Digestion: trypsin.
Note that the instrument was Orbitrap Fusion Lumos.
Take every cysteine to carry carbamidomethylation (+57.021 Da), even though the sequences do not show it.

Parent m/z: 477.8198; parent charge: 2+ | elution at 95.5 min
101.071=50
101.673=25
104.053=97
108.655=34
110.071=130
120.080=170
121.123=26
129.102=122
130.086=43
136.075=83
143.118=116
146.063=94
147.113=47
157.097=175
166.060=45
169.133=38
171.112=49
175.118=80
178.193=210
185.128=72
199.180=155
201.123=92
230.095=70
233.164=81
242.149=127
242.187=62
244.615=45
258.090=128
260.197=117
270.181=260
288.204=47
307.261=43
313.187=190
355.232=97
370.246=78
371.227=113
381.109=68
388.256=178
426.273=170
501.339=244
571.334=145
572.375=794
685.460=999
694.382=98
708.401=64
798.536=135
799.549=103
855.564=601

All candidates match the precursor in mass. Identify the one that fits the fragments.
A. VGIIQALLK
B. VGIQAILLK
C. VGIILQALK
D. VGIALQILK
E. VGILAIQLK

Option E: VGILAIQLK.

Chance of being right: 0.99
Peak annotations:
- 685.460: y6
- 572.375: y5
- 855.564: y8
- 270.181: b3
- 501.339: y4
- 313.187: int. AIQ
- 388.256: y3
- 157.097: b2
- 426.273: int. LAIQ
- 798.536: y7
- 242.149: int. IQ
- 129.102: a2
- 260.197: y2
- 143.118: int. GI-CO
- 371.227: y3-NH3
- 355.232: int. IQL
- 370.246: y3-H2O
- 185.128: int. LA
- 242.187: a3
- 101.071: Imm-Q
- 171.112: int. GI
- 147.113: y1
- 130.086: y1-NH3